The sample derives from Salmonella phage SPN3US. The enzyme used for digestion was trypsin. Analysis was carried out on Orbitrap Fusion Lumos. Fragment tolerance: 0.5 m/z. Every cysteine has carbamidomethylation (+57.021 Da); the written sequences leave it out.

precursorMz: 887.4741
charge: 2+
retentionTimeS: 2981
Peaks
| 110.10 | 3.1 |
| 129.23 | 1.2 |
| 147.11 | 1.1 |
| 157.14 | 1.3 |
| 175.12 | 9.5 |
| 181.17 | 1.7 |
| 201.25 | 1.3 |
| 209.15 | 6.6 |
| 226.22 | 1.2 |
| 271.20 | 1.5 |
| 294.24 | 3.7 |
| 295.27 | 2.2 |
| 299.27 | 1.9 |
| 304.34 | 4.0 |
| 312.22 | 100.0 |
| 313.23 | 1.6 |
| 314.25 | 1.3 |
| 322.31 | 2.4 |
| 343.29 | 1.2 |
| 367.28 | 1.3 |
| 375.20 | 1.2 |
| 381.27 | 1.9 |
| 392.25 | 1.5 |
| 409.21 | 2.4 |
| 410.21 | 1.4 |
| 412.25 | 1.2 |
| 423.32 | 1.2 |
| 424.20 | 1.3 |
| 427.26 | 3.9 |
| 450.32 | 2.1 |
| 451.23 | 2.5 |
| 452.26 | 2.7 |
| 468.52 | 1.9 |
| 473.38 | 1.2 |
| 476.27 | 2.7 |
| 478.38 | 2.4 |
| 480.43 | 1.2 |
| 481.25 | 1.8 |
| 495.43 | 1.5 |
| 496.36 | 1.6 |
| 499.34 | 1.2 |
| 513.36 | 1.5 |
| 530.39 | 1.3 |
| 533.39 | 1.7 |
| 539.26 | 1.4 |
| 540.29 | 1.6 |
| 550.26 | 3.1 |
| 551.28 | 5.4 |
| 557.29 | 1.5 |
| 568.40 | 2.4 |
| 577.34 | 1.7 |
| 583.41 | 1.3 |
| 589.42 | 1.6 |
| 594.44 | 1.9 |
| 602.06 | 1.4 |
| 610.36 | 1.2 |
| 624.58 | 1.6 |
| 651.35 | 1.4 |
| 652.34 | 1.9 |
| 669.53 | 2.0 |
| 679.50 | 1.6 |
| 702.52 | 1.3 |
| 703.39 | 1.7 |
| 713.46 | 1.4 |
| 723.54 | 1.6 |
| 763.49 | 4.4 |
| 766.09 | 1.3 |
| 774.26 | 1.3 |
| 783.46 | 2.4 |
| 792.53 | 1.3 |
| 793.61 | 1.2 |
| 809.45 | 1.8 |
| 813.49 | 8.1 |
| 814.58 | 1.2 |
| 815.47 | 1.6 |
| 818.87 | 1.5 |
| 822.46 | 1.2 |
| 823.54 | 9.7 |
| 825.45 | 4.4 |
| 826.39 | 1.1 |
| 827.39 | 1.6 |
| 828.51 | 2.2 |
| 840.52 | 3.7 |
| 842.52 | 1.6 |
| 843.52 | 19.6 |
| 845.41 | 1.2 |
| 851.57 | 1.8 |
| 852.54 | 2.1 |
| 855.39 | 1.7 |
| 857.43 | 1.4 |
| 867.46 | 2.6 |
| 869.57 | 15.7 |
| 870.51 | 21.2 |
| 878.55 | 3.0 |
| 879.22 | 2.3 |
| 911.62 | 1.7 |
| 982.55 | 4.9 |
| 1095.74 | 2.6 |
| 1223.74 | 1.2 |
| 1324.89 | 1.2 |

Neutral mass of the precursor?
1772.934 Da, found by subtracting 1.00728 from the m/z and multiplying the difference by 2.

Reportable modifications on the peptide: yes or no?
None.

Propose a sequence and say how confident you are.
HALQTQIAAHTEQVAR
How sure: almost certain

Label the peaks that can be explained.
175.12 = y1 | 209.15 = b2 | 294.24 = a3 | 304.34 = b3-H2O | 322.31 = b3 | 450.32 = b4 | 551.28 = b5 | 783.46 = y14 2+ | 823.54 = y7-NH3 | 840.52 = y7 | 878.55 = prec-H2O 2+ | 982.55 = y9 | 1095.74 = y10

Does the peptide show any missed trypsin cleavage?
There are none.

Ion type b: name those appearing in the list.
b2, b3, b4 and b5.